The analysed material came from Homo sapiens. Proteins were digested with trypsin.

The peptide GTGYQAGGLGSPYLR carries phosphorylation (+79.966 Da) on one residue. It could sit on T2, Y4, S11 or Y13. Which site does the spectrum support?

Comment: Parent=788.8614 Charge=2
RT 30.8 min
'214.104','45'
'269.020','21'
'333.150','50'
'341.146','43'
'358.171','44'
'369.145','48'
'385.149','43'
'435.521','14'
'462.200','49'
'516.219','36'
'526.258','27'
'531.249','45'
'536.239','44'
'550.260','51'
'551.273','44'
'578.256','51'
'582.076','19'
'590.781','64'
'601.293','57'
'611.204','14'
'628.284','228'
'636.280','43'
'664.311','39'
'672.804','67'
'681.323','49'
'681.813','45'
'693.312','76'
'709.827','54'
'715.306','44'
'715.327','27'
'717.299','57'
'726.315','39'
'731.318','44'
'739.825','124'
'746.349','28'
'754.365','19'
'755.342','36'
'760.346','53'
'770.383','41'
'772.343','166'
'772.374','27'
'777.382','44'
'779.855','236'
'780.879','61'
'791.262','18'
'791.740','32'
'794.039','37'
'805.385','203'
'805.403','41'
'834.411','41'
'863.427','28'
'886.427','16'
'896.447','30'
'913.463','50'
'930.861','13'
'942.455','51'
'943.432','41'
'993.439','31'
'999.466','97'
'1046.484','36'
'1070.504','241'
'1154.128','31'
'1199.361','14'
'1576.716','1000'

The fragment evidence, y4 at 628.284 and b12 at 1046.484, agrees with Y13 but not with S11. Placement on Y13 fits y4 at 628.284, b9 at 805.385 and y10 at 1070.504; placement on Y4 does not. On the basis of y4 at 628.284, b9 at 805.385 and y10 at 1070.504, the site that fits is Y13, not T2. It sits on Y13: GTGYQAGGLGSPY[Phospho]LR.

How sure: secure
Peak identities: 1576.716 = prec, 1070.504 = y10, 779.855 = prec-H2O^2+, 628.284 = y4, 805.385 = b9, 772.343 = y6, 999.466 = y9, 672.804 = y12-NH3^2+, 590.781 = y11-H2O^2+, 709.827 = y13^2+, 760.346 = y14^2+, 578.256 = b6, 942.455 = y8, 550.260 = a6, 681.323 = y12^2+, 1046.484 = b12, 715.327 = y5